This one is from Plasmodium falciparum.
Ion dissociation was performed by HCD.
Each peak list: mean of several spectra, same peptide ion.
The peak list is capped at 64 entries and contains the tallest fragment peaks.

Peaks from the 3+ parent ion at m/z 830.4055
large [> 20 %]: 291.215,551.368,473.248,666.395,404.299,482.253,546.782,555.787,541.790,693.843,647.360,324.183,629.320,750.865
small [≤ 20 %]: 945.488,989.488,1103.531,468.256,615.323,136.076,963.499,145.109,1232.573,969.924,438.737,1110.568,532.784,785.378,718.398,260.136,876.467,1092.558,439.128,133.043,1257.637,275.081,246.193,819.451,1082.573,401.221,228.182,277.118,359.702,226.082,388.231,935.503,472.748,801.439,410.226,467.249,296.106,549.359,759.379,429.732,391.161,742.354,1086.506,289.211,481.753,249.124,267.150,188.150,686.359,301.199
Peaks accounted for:
133.04	imm(C(cam))
136.08	imm(Y)
145.11	intact tag
249.12	internal FE-CO
260.14	b(1)
275.08	internal NC(cam)
277.12	internal FE
291.22	y(1)
324.18	b(3) 2+
359.70	b(4) 2+
388.23	internal K(itraq4)D
391.16	internal FEN
401.22	b(5)-H2O 2+
404.30	y(2)
410.23	b(5) 2+
429.73	b(6)-H2O 2+
438.74	b(6) 2+
439.13	internal C(cam)YD
473.25	b(7)-H2O 2+
482.25	b(7) 2+
546.78	b(8)-H2O 2+
551.37	y(3)
555.79	b(8) 2+
629.32	b(9) 2+
647.36	b(3)
666.40	y(4)
693.84	b(10) 2+
718.40	b(4)
742.35	b(11)-NH3 2+
750.87	b(11) 2+
801.44	b(5)-H2O
819.45	b(5)
876.47	b(6)
935.50	a(7)
945.49	b(7)-H2O
963.50	b(7)
969.92	b(14) 2+
989.49	y(6)
1082.57	a(8)
1086.51	y(7)-NH3
1092.56	b(8)-H2O
1103.53	y(7)
1110.57	b(8)
1232.57	y(8)
1257.64	b(9)
Match: (itraq4)-DK(itraq4)DATGSFFENC(cam)YDFIK(itraq4)
Probability correct: 99%
Modified residues: an iTRAQ 4-plex tag on the N-terminus, an iTRAQ 4-plex tag on K2, carbamidomethylation on C12 and an iTRAQ 4-plex tag on K17
Chemical formula: C104[13C]9H165N24[15N]3O34S
Bond coverage: 14 of 16